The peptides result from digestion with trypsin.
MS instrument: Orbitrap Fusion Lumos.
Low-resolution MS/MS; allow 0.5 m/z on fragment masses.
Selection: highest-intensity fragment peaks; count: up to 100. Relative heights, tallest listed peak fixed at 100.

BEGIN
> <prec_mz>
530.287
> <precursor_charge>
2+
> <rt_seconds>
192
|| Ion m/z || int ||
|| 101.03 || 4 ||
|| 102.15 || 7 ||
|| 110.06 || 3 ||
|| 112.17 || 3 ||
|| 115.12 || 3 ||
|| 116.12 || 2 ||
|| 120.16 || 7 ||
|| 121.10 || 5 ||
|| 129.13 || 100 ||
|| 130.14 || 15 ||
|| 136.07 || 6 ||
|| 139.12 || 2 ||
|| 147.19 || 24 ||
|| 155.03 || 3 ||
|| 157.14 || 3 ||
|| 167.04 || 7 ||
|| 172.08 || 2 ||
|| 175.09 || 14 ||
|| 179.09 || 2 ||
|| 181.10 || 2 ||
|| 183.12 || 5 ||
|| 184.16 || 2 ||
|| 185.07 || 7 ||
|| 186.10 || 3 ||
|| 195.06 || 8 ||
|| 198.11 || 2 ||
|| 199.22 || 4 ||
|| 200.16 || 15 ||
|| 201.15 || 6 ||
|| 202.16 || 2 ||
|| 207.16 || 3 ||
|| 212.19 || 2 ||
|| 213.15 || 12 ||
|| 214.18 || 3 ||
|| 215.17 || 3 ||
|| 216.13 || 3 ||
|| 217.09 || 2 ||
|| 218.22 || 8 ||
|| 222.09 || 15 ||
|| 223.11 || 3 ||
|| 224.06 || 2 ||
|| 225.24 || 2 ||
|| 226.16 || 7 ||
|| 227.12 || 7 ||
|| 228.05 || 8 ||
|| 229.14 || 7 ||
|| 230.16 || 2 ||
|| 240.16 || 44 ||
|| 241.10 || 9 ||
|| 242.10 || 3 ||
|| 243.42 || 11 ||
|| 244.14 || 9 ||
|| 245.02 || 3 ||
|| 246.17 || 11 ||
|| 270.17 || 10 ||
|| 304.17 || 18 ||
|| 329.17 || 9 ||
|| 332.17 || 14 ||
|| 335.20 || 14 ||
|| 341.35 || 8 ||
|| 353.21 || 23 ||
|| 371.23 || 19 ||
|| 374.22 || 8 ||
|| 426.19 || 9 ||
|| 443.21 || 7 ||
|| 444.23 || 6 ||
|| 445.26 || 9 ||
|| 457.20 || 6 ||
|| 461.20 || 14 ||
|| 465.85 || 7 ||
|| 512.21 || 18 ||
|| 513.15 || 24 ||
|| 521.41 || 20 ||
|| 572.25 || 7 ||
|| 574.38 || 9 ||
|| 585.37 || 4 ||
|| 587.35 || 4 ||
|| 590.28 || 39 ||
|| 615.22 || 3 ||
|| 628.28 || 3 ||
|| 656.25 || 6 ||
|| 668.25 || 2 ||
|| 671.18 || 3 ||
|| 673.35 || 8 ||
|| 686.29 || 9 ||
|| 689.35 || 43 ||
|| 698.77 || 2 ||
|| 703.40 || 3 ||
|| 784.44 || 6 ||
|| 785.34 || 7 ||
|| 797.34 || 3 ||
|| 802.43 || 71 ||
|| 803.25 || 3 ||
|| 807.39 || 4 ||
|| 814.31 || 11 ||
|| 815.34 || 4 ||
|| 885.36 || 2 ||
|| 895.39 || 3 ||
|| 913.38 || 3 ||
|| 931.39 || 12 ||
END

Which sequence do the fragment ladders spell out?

At charge 2+, a precursor m/z of 530.287 gives a neutral mass of 1058.559 Da.

y ladder, starting at 19.018 for water plus a proton, read from the C-terminus:
y1 147.19: +128.17 = K/Q
y2 246.17: +98.98 = V
y3 374.22: +128.05 = K/Q
y4 445.26: +71.04 = A
y5 574.38: +129.12 = E
y6 673.35: +98.97 = V
y7 802.43: +129.08 = E
y8 931.39: +128.96 = E
MH+ - last y ion: 128.18 = K/Q

The b series goes from the N-terminus, and its starting value is a proton (1.007):
b? 615.22: +614.21 = a gap of unknown composition
b? 686.29: +71.07 = A
b? 814.31: +128.02 = K/Q
How far from the last b ion to MH+ minus water? 227.25 = maybe A + R, or K/Q + V, or L/I + N; order not shown

It matches KEEVEAQVK, which is 1058.561 Da by calculation. The mass differences alone cannot distinguish K from Q.

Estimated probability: 99%
Explained peaks:
101.03  a1
129.13  y1-H2O
147.19  y1
228.05  y2-H2O
240.16  b2-H2O
246.17  y2
374.22  y3
445.26  y4
521.41  precursor-H2O++
574.38  y5
615.22  b5
668.25  b6-H2O
673.35  y6
686.29  b6
784.44  y7-H2O
785.34  y7-NH3
797.34  b7-NH3
802.43  y7
803.25  y7 isotope
814.31  b7
815.34  b7 isotope
885.36  a8
895.39  b8-H2O
931.39  y8